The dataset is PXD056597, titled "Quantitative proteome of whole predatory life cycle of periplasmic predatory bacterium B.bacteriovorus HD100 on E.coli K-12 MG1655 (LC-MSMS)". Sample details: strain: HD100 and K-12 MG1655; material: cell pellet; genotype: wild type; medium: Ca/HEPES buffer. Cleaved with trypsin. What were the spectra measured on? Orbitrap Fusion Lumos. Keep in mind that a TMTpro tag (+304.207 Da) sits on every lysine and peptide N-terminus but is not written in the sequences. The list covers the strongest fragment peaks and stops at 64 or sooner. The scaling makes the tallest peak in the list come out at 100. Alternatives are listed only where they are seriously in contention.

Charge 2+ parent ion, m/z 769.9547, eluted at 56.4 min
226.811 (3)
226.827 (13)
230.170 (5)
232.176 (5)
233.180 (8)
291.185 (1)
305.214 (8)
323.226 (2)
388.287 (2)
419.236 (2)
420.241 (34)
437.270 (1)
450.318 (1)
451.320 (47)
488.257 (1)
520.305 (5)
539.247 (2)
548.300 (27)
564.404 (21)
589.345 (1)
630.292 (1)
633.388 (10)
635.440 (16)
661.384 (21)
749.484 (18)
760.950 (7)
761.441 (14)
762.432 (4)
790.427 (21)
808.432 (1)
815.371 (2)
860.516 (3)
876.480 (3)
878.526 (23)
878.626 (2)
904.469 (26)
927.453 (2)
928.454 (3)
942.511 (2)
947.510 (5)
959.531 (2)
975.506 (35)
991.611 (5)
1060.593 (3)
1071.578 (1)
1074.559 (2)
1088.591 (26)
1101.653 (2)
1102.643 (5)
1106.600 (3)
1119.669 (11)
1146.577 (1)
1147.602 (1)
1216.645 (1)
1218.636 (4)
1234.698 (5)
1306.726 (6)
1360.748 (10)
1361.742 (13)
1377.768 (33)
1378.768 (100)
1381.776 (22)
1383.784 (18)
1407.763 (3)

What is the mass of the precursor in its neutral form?
The value is 1537.895 Da, the product of (m/z − 1.00728) and 2.

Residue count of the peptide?
8 residues long.

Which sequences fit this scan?
DQIENAIK (prob. 99%)

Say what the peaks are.
451.320 is y1, 975.506 is b6, 420.241 is b1, 548.300 is b2, 904.469 is b5, 1088.591 is b7, 878.526 is y5, 661.384 is b3, 790.427 is b4, 564.404 is y2, 749.484 is y4, 635.440 is y3, 761.441 is precursor-NH3^2, 1119.669 is y7, 633.388 is a3, 305.214 is cleaved tag, 760.950 is precursor-H2O^2, 991.611 is y6, 1102.643 is y7-NH3, 520.305 is a2, 947.510 is a6, 762.432 is a4, 1060.593 is a7, 860.516 is y5-H2O, 876.480 is a5, 1101.653 is y7-H2O

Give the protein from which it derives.
Poxvirus G6 (Bd3605, Q6MHE4), residues 211 to 218.

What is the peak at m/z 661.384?
The peak at m/z 661.384 is the ion b3, which here means the first 3 residues (DQI), charge 1+.

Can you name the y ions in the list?
y1, y2, y3, y4, y5, y6 and y7.

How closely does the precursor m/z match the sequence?
From the calculated m/z, 769.9553, an error of -0.8 ppm follows.